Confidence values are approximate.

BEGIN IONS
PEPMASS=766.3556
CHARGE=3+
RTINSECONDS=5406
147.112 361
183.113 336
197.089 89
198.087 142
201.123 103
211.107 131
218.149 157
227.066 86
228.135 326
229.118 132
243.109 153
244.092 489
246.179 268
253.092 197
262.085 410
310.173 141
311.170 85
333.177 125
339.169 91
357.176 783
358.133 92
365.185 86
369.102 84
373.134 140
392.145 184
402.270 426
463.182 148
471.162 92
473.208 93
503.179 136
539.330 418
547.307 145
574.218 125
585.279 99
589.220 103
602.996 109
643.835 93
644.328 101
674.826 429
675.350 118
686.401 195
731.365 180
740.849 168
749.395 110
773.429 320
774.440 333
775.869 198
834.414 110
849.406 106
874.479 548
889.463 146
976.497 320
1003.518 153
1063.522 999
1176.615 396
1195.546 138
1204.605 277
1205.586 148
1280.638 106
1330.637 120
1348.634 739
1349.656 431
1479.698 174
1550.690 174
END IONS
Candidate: LNQDEFAMGSSNETSFHGVVK
How sure: 99%
Modifications: none | Calculated mass: 2296.0430 Da | Error: +0.9 ppm | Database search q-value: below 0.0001 | Measured neutral mass: 2296.045 Da
Interpreted peaks:
147.112 → y1
211.107 → b2-NH3
228.135 → b2
246.179 → y2
339.169 → b3-NH3
358.133 → int NQD
373.134 → int QDE
392.145 → int DEF
402.270 → y4
463.182 → int DEFA
539.330 → y5
674.826 → y13++
686.401 → y6
773.429 → y7
775.869 → y15++
849.406 → y16++
874.479 → y8
1003.518 → y9
1204.605 → y11
1330.637 → y13-H2O
1348.634 → y13
1479.698 → y14

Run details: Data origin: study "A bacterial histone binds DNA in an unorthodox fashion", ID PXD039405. Experimental condition: organism: Bdellovibrio bacteriovorus; material: cells; extract: whole cell extract; method: Q Exactive, HCD, 120 min gradient. Protease used: trypsin. Which fragmentation method? HCD.